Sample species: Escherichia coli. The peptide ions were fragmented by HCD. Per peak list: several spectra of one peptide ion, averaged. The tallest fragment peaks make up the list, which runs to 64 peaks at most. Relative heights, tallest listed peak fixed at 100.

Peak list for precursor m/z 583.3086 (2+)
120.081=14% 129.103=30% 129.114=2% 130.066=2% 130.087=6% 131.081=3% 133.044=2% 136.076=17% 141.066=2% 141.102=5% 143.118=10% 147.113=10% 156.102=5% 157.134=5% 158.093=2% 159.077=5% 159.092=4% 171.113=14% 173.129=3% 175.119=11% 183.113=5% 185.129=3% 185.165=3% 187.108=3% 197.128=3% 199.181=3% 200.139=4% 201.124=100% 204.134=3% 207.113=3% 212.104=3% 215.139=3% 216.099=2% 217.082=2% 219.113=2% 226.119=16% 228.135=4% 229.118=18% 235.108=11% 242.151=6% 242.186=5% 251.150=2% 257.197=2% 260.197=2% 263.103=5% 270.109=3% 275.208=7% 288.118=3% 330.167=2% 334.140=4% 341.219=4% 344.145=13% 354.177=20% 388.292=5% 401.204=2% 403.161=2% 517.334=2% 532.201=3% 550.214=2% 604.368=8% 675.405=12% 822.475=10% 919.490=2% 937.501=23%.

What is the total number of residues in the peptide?
The peptide has 10 residues.

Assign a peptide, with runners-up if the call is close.
DIDFASELKK - confident

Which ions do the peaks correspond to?
120.081 [F immonium], 129.103 [y(1)-H2O], 130.087 [y(1)-NH3], 131.081 [int. AS-CO], 141.066 [int. AS-H2O], 147.113 [y(1)], 159.077 [int. AS], 201.124 [a(2)], 217.082 [int. SE], 219.113 [int. FA], 229.118 [b(2)], 235.108 [int. DF-CO], 242.186 [int. LK], 257.197 [y(2)-H2O], 263.103 [int. DF], 270.109 [int. ASE-H2O], 275.208 [y(2)], 288.118 [int. ASE], 330.167 [int. SEL], 334.140 [int. DFA], 344.145 [b(3)], 388.292 [y(3)], 401.204 [int. ASEL], 517.334 [y(4)], 604.368 [y(5)], 675.405 [y(6)], 822.475 [y(7)], 919.490 [y(8)-H2O], 937.501 [y(8)]

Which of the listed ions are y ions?
y1, y2, y3, y4, y5, y6, y7 and y8.

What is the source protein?
Flagellar basal body rod protein FlgB (flgB, P0ABW9), residues 42 to 51.